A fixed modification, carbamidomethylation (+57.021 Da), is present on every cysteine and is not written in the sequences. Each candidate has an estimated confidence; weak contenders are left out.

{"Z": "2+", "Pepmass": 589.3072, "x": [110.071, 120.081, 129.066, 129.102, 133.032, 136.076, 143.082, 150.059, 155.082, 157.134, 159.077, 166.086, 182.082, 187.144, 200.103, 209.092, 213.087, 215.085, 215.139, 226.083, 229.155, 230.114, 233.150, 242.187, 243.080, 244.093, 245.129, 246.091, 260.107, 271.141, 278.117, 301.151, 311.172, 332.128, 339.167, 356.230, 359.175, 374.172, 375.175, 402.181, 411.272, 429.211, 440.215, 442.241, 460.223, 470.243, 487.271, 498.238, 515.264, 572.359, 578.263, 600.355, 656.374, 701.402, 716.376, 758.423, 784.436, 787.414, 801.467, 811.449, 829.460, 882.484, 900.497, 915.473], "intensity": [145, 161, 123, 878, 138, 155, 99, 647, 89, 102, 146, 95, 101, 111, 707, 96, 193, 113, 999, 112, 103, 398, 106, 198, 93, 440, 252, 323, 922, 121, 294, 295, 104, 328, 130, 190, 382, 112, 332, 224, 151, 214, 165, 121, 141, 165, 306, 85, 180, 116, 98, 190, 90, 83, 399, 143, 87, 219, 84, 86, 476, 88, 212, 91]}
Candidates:
  IKNMITGAAQM: confident
Chemical formula: C49H88N14O15S2
Calculated mass: 1176.5995 Da
Bonds covered: 9 of 10
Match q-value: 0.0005
Termini: one end was not made by the enzyme
Residues the ladder does not order: I1-K2
Ions assigned:
260.107,y2-H2O
200.103,int. GAA
150.059,y1
829.460,b8
230.114,int. TGA
359.175,int. NMI
332.128,y3-NH3
487.271,b4
301.151,int. TGAA
278.117,y2
402.181,y4-H2O
900.497,b9
242.187,b2
356.230,b3
600.355,b5
470.243,b4-NH3
758.423,b7
460.223,int. NMIT
271.141,int. AAQ
442.241,b9-NH3^2+
572.359,a5
578.263,y6
882.484,b9-H2O
811.449,b8-H2O
801.467,a8
701.402,b6

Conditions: Sample from Caenorhabditis elegans. Experimental condition: strain: syp-4::ha(ie29); gfp::cosa-1(meIs8); genotype: HA-tagged SYP-4, GFP-tagged COSA-1; material: meiotic nuclei from germline; time: young adult (48 hours after L1); medium: peptone-enriched nematode growth medium with E. coli OP50; treatment: bait: anti-HA antibody (SYP-4::HA); extract: anti-HA immunoprecipitation, in-gel digestion. The proteins underwent chymotrypsin digestion.